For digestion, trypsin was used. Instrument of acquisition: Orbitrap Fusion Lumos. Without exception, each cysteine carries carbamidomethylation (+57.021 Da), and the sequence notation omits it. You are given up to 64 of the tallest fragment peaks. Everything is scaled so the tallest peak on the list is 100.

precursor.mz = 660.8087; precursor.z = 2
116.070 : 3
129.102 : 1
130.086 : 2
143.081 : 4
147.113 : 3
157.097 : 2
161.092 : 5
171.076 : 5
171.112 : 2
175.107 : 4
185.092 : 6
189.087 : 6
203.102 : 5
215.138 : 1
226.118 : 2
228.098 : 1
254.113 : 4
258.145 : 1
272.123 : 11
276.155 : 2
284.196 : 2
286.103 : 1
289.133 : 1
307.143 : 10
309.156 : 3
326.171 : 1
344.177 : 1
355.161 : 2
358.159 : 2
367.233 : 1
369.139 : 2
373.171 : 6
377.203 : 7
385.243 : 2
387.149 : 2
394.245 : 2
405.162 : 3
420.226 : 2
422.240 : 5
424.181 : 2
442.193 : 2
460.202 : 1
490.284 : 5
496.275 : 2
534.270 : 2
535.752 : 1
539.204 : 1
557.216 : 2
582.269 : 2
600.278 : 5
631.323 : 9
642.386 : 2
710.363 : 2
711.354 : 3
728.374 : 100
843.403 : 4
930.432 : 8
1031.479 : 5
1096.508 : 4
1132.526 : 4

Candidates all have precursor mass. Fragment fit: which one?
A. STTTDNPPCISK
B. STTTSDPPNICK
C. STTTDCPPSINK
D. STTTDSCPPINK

It is B, STTTSDPPNICK. Counting the matched b and y ions gives 5 for A, 11 for B, 5 for C and 6 for D.

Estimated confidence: 99%
Explained peaks: 728.374 -> y6, 272.123 -> b3-18, 307.143 -> y2, 631.323 -> y5, 930.432 -> y8, 373.171 -> b4-18, 185.092 -> int. TT-18, 189.087 -> b2, 171.076 -> b2-18, 203.102 -> int. TT, 422.240 -> int. PPNI, 1031.479 -> y9, 161.092 -> a2, 1132.526 -> y10, 175.107 -> int. TT-28, 843.403 -> y7, 147.113 -> y1, 405.162 -> int. TTSD, 711.354 -> y6-17, 309.156 -> int. PPN, 130.086 -> y1-17, 582.269 -> int. PPNIC, 534.270 -> y4, 420.226 -> y3, 424.181 -> int. DPPN, 129.102 -> y1-18, 460.202 -> b5-18, 289.133 -> y2-18